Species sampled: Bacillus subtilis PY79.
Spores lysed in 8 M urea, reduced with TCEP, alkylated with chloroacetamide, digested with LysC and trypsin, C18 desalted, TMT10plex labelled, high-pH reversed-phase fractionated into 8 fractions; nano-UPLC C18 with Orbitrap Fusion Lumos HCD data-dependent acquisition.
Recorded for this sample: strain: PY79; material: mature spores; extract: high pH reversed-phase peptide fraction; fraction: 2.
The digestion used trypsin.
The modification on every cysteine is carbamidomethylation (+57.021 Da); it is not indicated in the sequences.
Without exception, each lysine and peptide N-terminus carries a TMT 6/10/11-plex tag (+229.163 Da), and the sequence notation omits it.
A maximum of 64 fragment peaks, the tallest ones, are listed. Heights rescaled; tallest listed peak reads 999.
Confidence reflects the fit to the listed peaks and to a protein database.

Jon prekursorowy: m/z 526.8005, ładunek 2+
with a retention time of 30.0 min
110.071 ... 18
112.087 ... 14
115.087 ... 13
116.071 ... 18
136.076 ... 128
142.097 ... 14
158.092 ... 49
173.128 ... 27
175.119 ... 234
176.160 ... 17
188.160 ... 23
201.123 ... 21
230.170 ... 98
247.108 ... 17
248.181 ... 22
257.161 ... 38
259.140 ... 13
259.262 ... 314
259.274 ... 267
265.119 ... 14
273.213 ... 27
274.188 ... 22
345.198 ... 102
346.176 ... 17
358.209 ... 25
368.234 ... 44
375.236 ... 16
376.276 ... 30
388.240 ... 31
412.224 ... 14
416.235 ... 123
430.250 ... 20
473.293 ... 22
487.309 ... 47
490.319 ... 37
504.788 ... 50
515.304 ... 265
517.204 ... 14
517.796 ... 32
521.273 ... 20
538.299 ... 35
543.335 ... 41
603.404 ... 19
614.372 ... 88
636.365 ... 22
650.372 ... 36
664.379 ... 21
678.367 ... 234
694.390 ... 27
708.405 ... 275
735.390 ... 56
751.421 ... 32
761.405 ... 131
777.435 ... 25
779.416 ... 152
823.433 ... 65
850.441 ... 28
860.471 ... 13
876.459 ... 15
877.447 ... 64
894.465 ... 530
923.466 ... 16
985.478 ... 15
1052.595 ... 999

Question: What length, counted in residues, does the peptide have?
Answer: 7 residues long.

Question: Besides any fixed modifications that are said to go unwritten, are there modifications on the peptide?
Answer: No modifications to list.

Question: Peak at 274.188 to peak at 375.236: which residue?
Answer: Delta = 101.048; match: threonine (T) (residue mass 101.048).

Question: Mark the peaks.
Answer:
- y1, 175.119
- y2, 274.188
- y3, 375.236
- y4, 538.299
- y6, 708.405
- b1, 345.198
- b2, 416.235
- b3, 515.304
- b4, 678.367
- b5, 779.416
- y1-NH3, 158.092
- y2-NH3, 257.161
- y3-NH3, 358.209
- y4-NH3, 521.273
- b5-H2O, 761.405
- b6-H2O, 860.471
- a2, 388.240
- a3, 487.309
- a4, 650.372
- a5, 751.421
- prec-H2O(2+), 517.796
- prec, 1052.595
- immonium R-NH3, 112.087
- immonium Y, 136.076
- intact tag, 230.170

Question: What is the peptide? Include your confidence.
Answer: DAVYTVR - near certain
Further peaks fit a co-eluting peptide: EALAYTR [z=2] - b2 430.250, b3 543.335, b4 614.372, y6 694.390, b5 777.435